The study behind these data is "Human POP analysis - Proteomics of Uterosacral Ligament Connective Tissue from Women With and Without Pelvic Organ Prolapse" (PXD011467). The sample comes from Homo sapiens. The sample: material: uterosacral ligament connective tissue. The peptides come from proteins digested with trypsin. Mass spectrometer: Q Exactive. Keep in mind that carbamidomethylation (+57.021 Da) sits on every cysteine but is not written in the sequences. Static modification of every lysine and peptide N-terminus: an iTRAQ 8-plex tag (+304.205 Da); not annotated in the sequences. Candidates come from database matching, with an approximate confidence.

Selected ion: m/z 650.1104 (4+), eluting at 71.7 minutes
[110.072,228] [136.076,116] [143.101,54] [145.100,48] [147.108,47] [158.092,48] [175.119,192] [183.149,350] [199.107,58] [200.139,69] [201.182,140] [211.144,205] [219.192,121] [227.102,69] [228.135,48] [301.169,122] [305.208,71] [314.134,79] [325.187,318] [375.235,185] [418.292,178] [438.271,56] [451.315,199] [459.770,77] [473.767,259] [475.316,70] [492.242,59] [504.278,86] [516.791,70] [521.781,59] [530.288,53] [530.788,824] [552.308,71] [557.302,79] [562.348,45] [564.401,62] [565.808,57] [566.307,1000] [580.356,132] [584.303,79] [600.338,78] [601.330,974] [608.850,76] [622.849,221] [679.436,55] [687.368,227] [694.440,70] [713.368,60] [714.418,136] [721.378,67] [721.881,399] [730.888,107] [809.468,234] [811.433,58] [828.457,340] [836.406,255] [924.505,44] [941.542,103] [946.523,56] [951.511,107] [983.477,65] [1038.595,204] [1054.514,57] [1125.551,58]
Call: LYLDHNALESVPLNLPESLR
Confidence: 0.99
Precursor mass error: -1.6 ppm
Source protein: Mimecan (OGN, P20774)
Position in protein: 218-237
Species: Homo sapiens
Measured neutral mass: 2596.412 Da
Residues whose order the peaks leave open: Y2-L3, S18-L19
Fragment matches: 175.119 y1, 375.235 y3, 504.278 y4, 601.330 y5, 301.169 y5++, 714.418 y6, 828.457 y7, 941.542 y8, 1038.595 y9, 418.292 b1, 694.440 b3, 809.468 b4, 946.523 b5, 473.767 b5++, 530.788 b6++, 566.307 b7++, 622.849 b8++, 687.368 b9++, 730.888 b10++, 158.092 y1-NH3, 584.303 y5-NH3, 811.433 y7-NH3, 924.505 y8-NH3, 521.781 b6-H2O++, 557.302 b7-H2O++, 721.881 b10-H2O++, 183.149 int(PL-CO), 199.107 int(PE-CO), 200.139 int(LN-CO), 211.144 int(PL), 227.102 int(PE), 228.135 int(LN), 314.134 int(PES), 325.187 int(PLN), 438.271 int(PLNL), 110.072 imm. H, 136.076 imm. Y